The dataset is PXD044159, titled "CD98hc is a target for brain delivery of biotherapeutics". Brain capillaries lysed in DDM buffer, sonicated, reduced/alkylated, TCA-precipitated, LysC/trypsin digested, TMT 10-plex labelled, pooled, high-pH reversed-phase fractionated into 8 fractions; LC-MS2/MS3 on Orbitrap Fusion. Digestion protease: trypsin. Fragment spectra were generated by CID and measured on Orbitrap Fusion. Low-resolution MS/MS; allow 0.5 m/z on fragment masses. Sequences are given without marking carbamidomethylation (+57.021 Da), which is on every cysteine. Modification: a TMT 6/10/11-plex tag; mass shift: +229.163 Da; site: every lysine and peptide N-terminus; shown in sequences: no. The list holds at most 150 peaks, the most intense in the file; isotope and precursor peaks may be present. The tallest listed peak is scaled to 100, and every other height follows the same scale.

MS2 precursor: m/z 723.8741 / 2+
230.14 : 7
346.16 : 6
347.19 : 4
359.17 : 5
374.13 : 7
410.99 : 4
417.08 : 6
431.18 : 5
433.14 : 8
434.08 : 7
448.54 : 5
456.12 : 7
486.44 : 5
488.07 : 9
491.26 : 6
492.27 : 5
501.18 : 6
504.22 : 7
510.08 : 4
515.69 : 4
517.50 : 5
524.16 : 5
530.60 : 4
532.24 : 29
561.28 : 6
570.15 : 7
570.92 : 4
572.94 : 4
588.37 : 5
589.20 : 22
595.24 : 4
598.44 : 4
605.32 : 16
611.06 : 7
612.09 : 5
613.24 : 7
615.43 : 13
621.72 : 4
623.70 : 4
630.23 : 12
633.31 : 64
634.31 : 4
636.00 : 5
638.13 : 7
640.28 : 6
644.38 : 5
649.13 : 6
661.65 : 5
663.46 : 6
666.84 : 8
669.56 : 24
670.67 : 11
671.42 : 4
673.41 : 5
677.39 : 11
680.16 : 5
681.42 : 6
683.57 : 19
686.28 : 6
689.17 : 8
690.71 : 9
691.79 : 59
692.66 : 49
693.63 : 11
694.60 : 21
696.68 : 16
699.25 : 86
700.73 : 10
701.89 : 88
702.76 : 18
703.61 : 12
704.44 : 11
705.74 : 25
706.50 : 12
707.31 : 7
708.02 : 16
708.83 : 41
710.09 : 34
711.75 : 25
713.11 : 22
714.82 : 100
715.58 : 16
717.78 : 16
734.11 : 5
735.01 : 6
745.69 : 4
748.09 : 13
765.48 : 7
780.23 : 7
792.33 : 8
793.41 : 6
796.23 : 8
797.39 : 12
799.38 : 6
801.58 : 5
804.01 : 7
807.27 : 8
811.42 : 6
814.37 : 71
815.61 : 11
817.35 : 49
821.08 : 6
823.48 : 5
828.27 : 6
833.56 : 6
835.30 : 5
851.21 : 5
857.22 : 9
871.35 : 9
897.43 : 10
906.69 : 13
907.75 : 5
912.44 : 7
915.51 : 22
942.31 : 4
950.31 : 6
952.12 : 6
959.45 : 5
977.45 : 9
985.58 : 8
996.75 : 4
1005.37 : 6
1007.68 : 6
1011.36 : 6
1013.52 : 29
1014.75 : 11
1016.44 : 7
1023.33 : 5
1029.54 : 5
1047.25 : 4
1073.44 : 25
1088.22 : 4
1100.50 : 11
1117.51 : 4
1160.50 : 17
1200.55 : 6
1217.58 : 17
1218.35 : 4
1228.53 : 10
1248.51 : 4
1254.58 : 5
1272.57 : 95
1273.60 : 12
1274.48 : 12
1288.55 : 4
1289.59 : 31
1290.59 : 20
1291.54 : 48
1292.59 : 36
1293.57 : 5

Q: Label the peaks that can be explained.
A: {"630.23": "y6", "814.37": "y8", "915.51": "y9", "1016.44": "y10", "1073.44": "y11", "1160.50": "y12", "374.13": "b2", "431.18": "b3", "532.24": "b4", "633.31": "b5", "817.35": "b7", "1013.52": "b9", "1100.50": "b10", "1272.57": "b12", "613.24": "y6-NH3", "797.39": "y8-NH3", "799.38": "b7-H2O", "1254.58": "b12-H2O", "346.16": "a2", "504.22": "a4", "605.32": "a5", "714.82": "precursor-H2O²⁺", "634.31": "b5 isotope", "1273.60": "b12 isotope"}

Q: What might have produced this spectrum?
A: GSGTTPSPVSGDR (99%)

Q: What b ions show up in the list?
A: b2, b3, b4, b5, b7, b9, b10 and b12.

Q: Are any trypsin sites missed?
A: It has none.

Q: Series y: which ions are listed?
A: y6, y8, y9, y10, y11 and y12.